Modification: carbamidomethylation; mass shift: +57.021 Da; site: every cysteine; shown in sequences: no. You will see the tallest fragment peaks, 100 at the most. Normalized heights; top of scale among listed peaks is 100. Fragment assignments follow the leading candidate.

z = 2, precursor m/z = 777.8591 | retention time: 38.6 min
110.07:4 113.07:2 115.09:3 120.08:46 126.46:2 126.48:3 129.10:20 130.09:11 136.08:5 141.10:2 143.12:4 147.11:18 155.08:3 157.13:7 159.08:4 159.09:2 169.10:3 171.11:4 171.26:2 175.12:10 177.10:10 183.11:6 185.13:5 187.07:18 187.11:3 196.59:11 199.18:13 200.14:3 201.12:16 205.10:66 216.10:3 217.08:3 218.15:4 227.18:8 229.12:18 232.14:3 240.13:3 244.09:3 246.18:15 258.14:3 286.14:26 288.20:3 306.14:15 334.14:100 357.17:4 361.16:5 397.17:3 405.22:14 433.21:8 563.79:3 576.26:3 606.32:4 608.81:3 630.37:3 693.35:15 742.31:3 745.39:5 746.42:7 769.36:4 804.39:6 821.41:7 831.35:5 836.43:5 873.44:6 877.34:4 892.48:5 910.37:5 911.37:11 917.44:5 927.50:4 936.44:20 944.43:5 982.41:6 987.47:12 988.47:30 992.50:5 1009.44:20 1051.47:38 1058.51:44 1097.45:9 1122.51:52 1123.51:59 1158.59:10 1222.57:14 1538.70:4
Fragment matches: 147.11 [y1 +K], 246.18 [y2 +V], 606.32 [y5 +M(ox)NV], 693.35 [y6 +S], 821.41 [y7 +Q], 936.44 [y8 +D], 1051.47 [y9 +D], 1122.51 [y10 +A], 205.10 [b2 +FG], 334.14 [b3 +E], 433.21 [b4 +V], 129.10 [y1-H2O], 130.09 [y1-NH3], 804.39 [y7-NH3], 987.47 [y9-CH4SO], 1058.51 [y10-CH4SO], 177.10 [a2], 306.14 [a3], 143.12 [int VA-CO], 159.08 [int GE-CO], 171.11 [int VA], 187.07 [int GE], 201.12 [int EV-CO], 216.10 [int QS], 229.12 [int EV], 286.14 [int GEV], 357.17 [int GEVA], 120.08 [imm(F)], 1123.51 [y10 iso1]
Top candidate: FGEVADDQSM(ox)NVVK
P(correct): 0.99
Other contenders: none
Molecular formula: C65H103N17O25S; Theoretical neutral mass: 1553.7032 Da; Share of listed intensity explained: 67%; From protein: Peptidyl-prolyl cis-trans isomerase (SMACR_01404, A0A8S8ZUD7); Taxon: Sordaria macrospora; Termini: one end was not made by the enzyme; Stretches of unproven order: F1-G2, M10-V12

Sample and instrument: Organism of origin: Sordaria macrospora. Experimental condition: strain: R19027 (wild type); genotype: wild type; genome: PRJNA391581; material: mycelium; time: 7 days; medium: BMM liquid medium; method: trypsin digestion, pH 8. Protease used: trypsin.